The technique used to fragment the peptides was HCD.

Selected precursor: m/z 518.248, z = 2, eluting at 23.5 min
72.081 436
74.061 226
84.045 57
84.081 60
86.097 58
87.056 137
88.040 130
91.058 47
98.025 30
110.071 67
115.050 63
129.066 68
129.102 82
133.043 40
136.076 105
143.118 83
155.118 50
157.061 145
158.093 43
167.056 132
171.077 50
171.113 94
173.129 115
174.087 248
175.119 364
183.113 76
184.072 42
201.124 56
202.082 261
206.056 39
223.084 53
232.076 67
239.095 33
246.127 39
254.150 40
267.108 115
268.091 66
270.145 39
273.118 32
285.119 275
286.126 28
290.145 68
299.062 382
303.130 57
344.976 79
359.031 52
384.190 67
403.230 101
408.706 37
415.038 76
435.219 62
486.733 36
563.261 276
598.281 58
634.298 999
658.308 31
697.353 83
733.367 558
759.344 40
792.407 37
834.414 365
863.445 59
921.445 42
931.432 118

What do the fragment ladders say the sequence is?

From precursor m/z 518.248 and charge 2+, the neutral mass comes to 1034.481 Da.

y-ion ladder, read starting at the C-terminus, from H2O plus a proton (19.018):
y1 175.119: +156.101 = R
y2 290.145: +115.026 = D
y3 403.230: +113.085 = L/I
y4 563.261: +160.031 = C(+57.02)
y5 634.298: +71.037 = A
y6 733.367: +99.069 = V
y7 834.414: +101.047 = T
y8 921.445: +87.031 = S
How far from the last y ion to MH+? 114.04 = N

b ions read from the N-terminal end; the starting point is a proton (1.007):
b2 202.082: +201.075 = a gap consistent with N + S
b3 303.130: +101.048 = T

Calculated mass 1034.481 Da; matched peptide NSTVAC[Carbamidomethyl]IDR. Note that the steps do not separate L from I.

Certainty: 0.99
Peak labels: y1 at 175.119; y2 at 290.145; y3 at 403.230; y4 at 563.261; y5 at 634.298; y6 at 733.367; y7 at 834.414; y8 at 921.445; b2 at 202.082; b3 at 303.130; y1-17 at 158.093; y2-17 at 273.118; y7-18^2 at 408.706; b2-18 at 184.072; b3-18 at 285.119; b4-18 at 384.190; a1 at 87.056; a2 at 174.087; internal VA-28 at 143.118; internal VA at 171.113; internal TV-28 at 173.129; internal TV-18 at 183.113; internal TV at 201.124; internal AC[Carbamidomethyl] at 232.076; imm(V) at 72.081; imm(T) at 74.061; imm(L/I) at 86.097; imm(D) at 88.040; imm(C(cam)) at 133.043